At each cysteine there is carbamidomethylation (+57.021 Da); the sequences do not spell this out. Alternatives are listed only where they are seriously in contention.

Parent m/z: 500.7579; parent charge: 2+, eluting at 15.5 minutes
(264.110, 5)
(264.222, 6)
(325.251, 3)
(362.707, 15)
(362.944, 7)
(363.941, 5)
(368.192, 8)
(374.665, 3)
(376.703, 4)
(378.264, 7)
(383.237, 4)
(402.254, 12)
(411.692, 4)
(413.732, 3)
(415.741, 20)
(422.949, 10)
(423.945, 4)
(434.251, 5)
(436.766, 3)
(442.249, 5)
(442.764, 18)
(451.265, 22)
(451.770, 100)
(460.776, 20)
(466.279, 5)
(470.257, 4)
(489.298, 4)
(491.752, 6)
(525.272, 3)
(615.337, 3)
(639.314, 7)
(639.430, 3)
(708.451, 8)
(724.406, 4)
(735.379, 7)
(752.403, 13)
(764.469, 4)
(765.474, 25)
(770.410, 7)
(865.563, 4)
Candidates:
#1 HGS[+79.9663]K[+4.0251]ENLK[+4.0251] (confidence 99%)
PTMs: phosphorylation on S3, a SILAC label on K4 and a SILAC label on K8
Calculated monoisotopic mass: 999.4990 Da
Explained intensity: 49%
Cleavages seen: 3 of 7
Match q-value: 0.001
Observed mass: 999.501 Da
Stretches of unproven order: H1-S3, K4-E5, L7-K8
Peaks accounted for: 264.222 = y2, 378.264 = y3, 639.430 = y5, 489.298 = y4-H2O, 708.451 = y6-H3PO4, 765.474 = y7-H3PO4, 383.237 = y7-H3PO4++, 264.110 = b3-H3PO4, 525.272 = b5-H3PO4, 639.314 = b6-H3PO4, 752.403 = b7-H3PO4, 376.703 = b7-H3PO4++, 451.770 = parent-H3PO4++, 491.752 = parent-H2O++

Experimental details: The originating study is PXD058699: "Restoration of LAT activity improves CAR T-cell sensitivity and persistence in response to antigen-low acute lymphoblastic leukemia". Sample organism: Homo sapiens. Sample conditions: strain: Jurkat (CD22BBz CAR clone) co-incubated with NALM6; material: cells; time: 15 min co-incubation; extract: phosphopeptides (TiO2 and Fe-NTA enrichment); fraction: high pH fraction 11. Proteolysis: trypsin. Instrument: Q Exactive HF-X (fragmentation by HCD).